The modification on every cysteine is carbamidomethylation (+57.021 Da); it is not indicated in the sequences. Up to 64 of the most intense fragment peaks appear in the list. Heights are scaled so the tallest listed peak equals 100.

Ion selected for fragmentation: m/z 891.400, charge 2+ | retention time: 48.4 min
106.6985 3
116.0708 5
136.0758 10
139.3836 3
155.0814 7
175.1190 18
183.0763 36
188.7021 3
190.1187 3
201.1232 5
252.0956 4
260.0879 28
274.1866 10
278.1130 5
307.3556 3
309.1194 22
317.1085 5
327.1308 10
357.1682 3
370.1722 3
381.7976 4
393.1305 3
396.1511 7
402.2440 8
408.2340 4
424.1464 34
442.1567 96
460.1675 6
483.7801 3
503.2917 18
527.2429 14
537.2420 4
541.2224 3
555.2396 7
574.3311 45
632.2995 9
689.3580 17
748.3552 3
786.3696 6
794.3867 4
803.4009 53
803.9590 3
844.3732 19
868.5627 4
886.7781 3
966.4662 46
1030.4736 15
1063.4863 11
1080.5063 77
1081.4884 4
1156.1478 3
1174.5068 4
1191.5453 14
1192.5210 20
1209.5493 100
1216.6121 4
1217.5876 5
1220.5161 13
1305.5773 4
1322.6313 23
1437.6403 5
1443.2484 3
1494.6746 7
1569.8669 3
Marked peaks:
175.1190: y1+ +R
274.1866: y2+ +V
402.2440: y3+ +Q
503.2917: y4+ +T
574.3311: y5+ +A
689.3580: y6+ +D
803.4009: y7+ +N
966.4662: y8+ +Y
1080.5063: y9+ +N
1209.5493: y10+ +E
1322.6313: y11+ +I
1494.6746: y13+ +GD
460.1675: b5+
786.3696: y7-NH3+
1063.4863: y9-NH3+
1191.5453: y10-H2O+
1192.5210: y10-NH3+
183.0763: b2-H2O+
327.1308: b4-H2O+
442.1567: b5-H2O+
555.2396: b6-H2O+
116.0708: a1+
260.0879: internal-SGD
278.1130: internal-NY
317.1085: internal-GSGD
136.0758: Imm-Y
Top candidate: [+42.0106]-TGSGDIENYNDATQVR (confident)
PTMs: acetylation on the N-terminus; Monoisotopic mass: 1780.7864 Da; Measured neutral mass: 1780.785 Da; Order taken from the database: T1-S3, G4-D5

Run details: organism=Homo sapiens. Protein cleavage by trypsin. Fragmentation was done with HCD.